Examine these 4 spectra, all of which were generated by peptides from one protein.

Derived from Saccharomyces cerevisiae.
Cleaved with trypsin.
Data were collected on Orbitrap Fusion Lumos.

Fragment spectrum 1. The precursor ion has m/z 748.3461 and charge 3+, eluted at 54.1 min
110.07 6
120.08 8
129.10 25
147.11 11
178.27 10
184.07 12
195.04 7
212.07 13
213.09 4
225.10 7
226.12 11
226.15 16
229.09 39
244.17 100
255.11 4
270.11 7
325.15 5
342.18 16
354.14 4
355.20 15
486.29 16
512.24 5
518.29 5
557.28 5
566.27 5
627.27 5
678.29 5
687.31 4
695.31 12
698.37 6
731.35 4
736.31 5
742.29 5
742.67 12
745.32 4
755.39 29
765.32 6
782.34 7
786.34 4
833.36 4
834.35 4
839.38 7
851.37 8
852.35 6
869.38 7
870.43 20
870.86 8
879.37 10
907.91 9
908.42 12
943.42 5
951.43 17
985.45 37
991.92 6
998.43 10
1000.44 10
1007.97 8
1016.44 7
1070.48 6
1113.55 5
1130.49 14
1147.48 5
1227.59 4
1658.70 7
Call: NNLSHESSFNKDDGPDLEPK (confident, 99%)
Assignments: 147.11: y1+ +K, 244.17: y2+ +P, 486.29: y4+ +LE, 698.37: y6+ +PD, 755.39: y7+ +G, 870.43: y8+ +D, 985.45: y9+ +D, 1113.55: y10+ +K, 557.28: y10++, 1227.59: y11+ +N, 731.35: y13++ +SF, 839.38: y15++ +ES, 907.91: y16++ +H, 951.43: y17++ +S, 1007.97: y18++ +L, 229.09: b2+ +NN, 342.18: b3+ +L, 566.27: b5+ +SH, 695.31: b6+ +E, 782.34: b7+ +S, 869.38: b8+ +S, 1016.44: b9+ +F, 1130.49: b10+ +N, 687.31: b12++ +KD, 879.37: b16++, 1000.44: b18++ +LE, 129.10: y1-H2O+, 226.15: y2-H2O+, 355.20: y3-H2O+, 212.07: b2-NH3+, 325.15: b3-NH3+, 678.29: b6-NH3+, 765.32: b7-NH3+, 851.37: b8-H2O+, 852.35: b8-NH3+, 998.43: b9-H2O+, 736.31: b13-NH3++, 870.86: b16-NH3++, 991.92: b18-NH3++, 742.67: precursor-NH3+++, 213.09: int PD, 225.10: int SH, 270.11: int DGP, 354.14: int SHE, 110.07: imm. H, 120.08: imm. F, 908.42: y16++ isotope

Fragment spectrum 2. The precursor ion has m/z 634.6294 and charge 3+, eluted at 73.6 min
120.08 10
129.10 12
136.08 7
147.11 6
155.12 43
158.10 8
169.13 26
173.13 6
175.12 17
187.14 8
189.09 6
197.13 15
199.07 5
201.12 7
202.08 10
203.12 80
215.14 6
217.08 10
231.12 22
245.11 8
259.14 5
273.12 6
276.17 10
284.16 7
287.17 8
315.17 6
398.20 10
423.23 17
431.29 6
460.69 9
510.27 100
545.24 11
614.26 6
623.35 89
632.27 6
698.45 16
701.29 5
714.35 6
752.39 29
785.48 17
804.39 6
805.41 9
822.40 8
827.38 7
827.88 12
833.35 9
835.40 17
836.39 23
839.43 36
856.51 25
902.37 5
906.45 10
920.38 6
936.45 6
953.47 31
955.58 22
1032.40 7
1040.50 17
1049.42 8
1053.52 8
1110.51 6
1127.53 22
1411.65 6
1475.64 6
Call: VMPVSNM[+15.9949]SSNSEISFTR (confident, 99%)
Assignments: 175.12: y1+ +R, 276.17: y2+ +T, 423.23: y3+ +F, 510.27: y4+ +S, 623.35: y5+ +I, 752.39: y6+ +E, 839.43: y7+ +S, 953.47: y8+ +N, 1040.50: y9+ +S, 1127.53: y10+ +S, 1475.64: y13+ +SNM[+15.9949], 836.39: y15++ +PV, 231.12: b2+ +VM, 259.14: y2-NH3+, 822.40: y7-NH3+, 936.45: y8-NH3+, 1110.51: y10-NH3+, 1411.65: y13-CH4SO+, 804.39: y15-CH4SO++, 827.38: y15-H2O++, 827.88: y15-NH3++, 203.12: a2+, 169.13: int PV-CO, 173.13: int IS-CO, 189.09: int SE-CO, 197.13: int PV, 199.07: int SE-H2O, 201.12: int IS, 202.08: int SN, 217.08: int SE, 284.16: int PVS, 398.20: int PVSN, 545.24: int PVSNM[+15.9949], 632.27: int PVSNM[+15.9949]S, 120.08: imm. F

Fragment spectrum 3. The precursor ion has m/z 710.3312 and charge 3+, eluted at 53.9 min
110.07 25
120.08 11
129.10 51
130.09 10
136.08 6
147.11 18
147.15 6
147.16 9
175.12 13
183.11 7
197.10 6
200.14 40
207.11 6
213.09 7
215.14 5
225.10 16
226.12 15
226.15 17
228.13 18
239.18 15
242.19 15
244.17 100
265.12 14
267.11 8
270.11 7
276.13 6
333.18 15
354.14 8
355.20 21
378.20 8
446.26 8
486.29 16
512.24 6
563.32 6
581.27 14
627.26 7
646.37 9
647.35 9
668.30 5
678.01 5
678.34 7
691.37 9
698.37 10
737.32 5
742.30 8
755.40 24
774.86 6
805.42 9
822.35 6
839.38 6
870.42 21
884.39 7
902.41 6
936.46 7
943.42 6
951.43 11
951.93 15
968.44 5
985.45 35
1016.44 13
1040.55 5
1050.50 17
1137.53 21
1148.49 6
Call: NLSHESSFNKDDGPDLEPK (confident, 99%)
Assignments: 147.11: y1+ +K, 244.17: y2+ +P, 486.29: y4+ +LE, 698.37: y6+ +PD, 755.40: y7+ +G, 378.20: y7++, 870.42: y8+ +D, 985.45: y9+ +D, 774.86: y14++, 839.38: y15++ +E, 951.43: y17++ +SH, 228.13: b2+ +NL, 581.27: b5+ +SHE, 668.30: b6+ +S, 902.41: b8+ +SF, 1016.44: b9+ +N, 822.35: b15++, 943.42: b17++ +LE, 129.10: y1-H2O+, 130.09: y1-NH3+, 226.15: y2-H2O+, 355.20: y3-H2O+, 737.32: b7-H2O+, 884.39: b8-H2O+, 200.14: a2+, 197.10: int SH-CO, 213.09: int PD, 225.10: int SH, 267.11: int HE, 270.11: int DGP, 354.14: int SHE, 110.07: imm. H, 120.08: imm. F, 951.93: y17++ isotope

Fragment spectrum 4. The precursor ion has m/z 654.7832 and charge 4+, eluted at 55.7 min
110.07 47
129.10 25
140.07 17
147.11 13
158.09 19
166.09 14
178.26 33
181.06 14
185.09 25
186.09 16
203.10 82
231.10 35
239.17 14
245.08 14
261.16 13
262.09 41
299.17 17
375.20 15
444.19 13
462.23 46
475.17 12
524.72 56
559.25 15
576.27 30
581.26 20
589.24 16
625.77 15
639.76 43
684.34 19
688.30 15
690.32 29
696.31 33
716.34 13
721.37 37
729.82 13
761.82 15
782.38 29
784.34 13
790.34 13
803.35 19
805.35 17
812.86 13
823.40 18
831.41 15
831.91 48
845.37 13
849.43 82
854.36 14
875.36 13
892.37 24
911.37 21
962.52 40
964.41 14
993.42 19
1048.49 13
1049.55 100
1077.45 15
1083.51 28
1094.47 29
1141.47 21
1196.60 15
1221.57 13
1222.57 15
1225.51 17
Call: TEDEIHEDTAHLMTTSN[+0.9840]NNSNNK (fairly confident, 85%); or TEDEIHEDTAHLMTTSNN[+0.9840]NSNNK (doubtful, 10%)
The doubt is over which residue is modified.
Assignments for the leading candidate: 147.11: y1+ +K, 261.16: y2+ +N, 375.20: y3+ +N, 462.23: y4+ +S, 576.27: y5+ +N, 690.32: y6+ +N, 805.35: y7+ +N[+0.9840], 892.37: y8+ +S, 993.42: y9+ +T, 1094.47: y10+ +T, 1225.51: y11+ +M, 231.10: b2+ +TE, 475.17: b4+ +DE, 1141.47: b10+, 639.76: b11++ +H, 696.31: b12++ +L, 761.82: b13++ +M, 129.10: y1-H2O+, 559.25: y5-NH3+, 875.36: y8-NH3+, 1077.45: y10-NH3+, 729.82: y13-NH3++, 803.35: b14-H2O++, 203.10: a2+, 110.07: imm. H

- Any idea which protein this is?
  Shugoshin (SGO1, Q08490).

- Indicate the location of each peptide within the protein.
  NNLSHESSFNKDDGPDLEPK (166-185), NLSHESSFNKDDGPDLEPK (167-185), VMPVSNMSSNSEISFTR (351-367), TEDEIHEDTAHLMTTSNNNSNNK (450-472).

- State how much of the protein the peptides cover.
  Coverage 10% (60/590 residues).